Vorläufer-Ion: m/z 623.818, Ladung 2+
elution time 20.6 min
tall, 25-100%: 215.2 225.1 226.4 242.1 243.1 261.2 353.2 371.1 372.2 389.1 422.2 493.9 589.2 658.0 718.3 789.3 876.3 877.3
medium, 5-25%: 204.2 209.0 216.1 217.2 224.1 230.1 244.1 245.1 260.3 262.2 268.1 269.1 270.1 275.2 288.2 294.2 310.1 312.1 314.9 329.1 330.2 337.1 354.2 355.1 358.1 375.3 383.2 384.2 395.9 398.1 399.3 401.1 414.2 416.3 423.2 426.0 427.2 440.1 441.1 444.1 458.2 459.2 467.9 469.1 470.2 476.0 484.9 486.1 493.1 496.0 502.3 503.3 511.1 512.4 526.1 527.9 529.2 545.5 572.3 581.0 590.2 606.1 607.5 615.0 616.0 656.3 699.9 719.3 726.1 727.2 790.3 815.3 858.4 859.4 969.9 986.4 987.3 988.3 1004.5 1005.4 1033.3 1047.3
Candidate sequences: {"ELQSAESIQNK": "99%"}
Modified residues: none
Molecular formula: C51H87N15O21
Calculated monoisotopic mass: 1245.6201 Da
Share of listed intensity explained: 43%
Bonds covered: 8 of 10
From protein: Bacillopeptidase F (bpr, P16397)
Protein's organism: Bacillus subtilis
Neutral mass: 1245.621 Da
Stretches of unproven order: E1-L2, N10-K11
Peak identities: 215.2: a2 | 225.1: b2-H2O | 243.1: b2 | 261.2: y2 | 371.1: b3 | 389.1: y3 | 440.1: b4-H2O | 458.2: b4 | 502.3: y4 | 511.1: b5-H2O | 529.2: b5 | 572.3: y5-NH3 | 589.2: y5 | 590.2: y5 13C | 615.0: prec-H2O(2+) | 718.3: y6 | 719.3: y6 13C | 789.3: y7 | 790.3: y7 13C | 858.4: b8 or y8-H2O | 876.3: y8 | 877.3: y8 13C | 1004.5: y9 | 1005.4: y9 13C

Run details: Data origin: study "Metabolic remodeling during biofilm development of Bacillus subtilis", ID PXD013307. Organism: Bacillus subtilis subsp. subtilis NCIB 3610 = ATCC 6051 = DSM 10. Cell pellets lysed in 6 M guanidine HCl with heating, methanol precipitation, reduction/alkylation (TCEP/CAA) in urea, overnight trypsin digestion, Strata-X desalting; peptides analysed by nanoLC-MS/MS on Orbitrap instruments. Recorded for this sample: strain: NCIB 3610; material: pellicle biofilm cells; time: 32 h. Proteolysis was carried out with trypsin. The fragmentation method was HCD. Fragment masses are of low resolution, good to about 0.5 m/z.